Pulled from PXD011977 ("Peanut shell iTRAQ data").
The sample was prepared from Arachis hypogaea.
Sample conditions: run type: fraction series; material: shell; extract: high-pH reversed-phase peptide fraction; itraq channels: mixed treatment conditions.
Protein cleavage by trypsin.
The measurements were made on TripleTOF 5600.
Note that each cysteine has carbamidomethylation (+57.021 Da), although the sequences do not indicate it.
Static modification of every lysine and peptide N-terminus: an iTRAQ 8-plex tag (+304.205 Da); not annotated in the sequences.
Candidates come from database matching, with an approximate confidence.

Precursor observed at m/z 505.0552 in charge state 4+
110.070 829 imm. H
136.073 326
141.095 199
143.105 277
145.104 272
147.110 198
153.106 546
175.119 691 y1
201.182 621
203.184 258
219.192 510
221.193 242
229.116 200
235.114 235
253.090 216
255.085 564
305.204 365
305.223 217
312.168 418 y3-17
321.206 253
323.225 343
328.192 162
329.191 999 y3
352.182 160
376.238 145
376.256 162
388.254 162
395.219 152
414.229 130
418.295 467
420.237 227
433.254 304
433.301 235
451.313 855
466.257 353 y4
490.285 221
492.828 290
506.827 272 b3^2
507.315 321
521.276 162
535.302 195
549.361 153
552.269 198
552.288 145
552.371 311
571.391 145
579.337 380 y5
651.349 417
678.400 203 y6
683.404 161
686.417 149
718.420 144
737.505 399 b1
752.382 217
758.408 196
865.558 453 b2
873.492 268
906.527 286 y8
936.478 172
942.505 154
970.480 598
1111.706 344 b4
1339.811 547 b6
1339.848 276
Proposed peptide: KQFVIDVLHPGR
Est. probability: 0.99
Close rivals: none close
Chemical formula: C79[13C]14H153N25[15N]2O22
Calculated mass: 2016.2094 Da
Precursor mass error: -8.8 ppm
Explained intensity: 31%
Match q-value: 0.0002
Residues whose order the peaks leave open: I5-D6, P10-G11